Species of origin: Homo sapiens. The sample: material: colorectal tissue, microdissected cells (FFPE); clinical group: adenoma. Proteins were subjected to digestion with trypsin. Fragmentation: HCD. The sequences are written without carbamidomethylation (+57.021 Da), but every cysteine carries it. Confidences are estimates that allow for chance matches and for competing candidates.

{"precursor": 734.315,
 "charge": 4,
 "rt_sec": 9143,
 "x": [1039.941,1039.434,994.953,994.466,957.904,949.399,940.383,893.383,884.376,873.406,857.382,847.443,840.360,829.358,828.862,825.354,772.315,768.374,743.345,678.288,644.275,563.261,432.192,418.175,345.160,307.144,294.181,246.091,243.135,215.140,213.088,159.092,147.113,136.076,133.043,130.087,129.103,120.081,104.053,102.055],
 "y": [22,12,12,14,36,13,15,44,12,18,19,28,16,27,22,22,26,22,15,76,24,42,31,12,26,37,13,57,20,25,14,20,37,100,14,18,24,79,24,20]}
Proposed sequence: MNVSPDVNYEELARCTDDFN[+0.9840]GAQCK (confidence 0.99)
Mods: deamidation on N20
Formula: C120H184N34O46S3
Theoretical neutral mass: 2933.2266 Da
Organism: Homo sapiens
Observed mass: 2933.231 Da
Stretches of unproven order: M1-N2, P5-D6, A13-D17, G21-Q23
Fragment matches:
mz,ion
102.055,imm E
104.053,imm M
120.081,imm F
129.103,y1-H2O
130.087,y1-NH3
133.043,imm C(cam)
136.076,imm Y
147.113,y1
213.088,int(PD)
215.140,int(EL-CO)
243.135,int(EL)
246.091,b2
307.144,y2
345.160,b3
418.175,y3-NH3
432.192,b4
563.261,y5
644.275,b6
678.288,y6
743.345,b7
772.315,y13 2+
825.354,y7
828.862,y14 2+
829.358,y14 2+ 13C
840.360,b8-NH3
857.382,b8
884.376,y15-H2O 2+
893.383,y15 2+
940.383,y8
949.399,y16-NH3 2+
957.904,y16 2+
1039.434,y17 2+
1039.941,y17 2+ 13C